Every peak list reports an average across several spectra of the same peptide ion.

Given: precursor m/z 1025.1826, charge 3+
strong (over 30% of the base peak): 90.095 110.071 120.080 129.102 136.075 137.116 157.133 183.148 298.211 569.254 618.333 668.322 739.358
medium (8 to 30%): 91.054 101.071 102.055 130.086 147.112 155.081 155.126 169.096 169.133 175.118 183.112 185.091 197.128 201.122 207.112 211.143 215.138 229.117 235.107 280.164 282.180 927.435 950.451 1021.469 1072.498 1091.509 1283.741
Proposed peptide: EVM(+15.99)DAVAPGGLGGT(+114.04)YAGNPIAC(+57.02)VAALEVLK
Match probability: 0.45
Alternative assignments: EAGGIVSDFTGGHNYMLTGNIVAGNPRVVK [0.15]
The fragments do not clearly separate these candidates.
Assigned peaks under the best match: 147.112 y1 | 1283.741 y12 | 229.117 b2 | 129.102 y1-18 | 130.086 y1-17 | 668.322 b7-64 | 102.055 a1 | 201.122 a2 | 136.075 imm(Y)

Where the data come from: Sample organism: Escherichia coli. These are HCD spectra.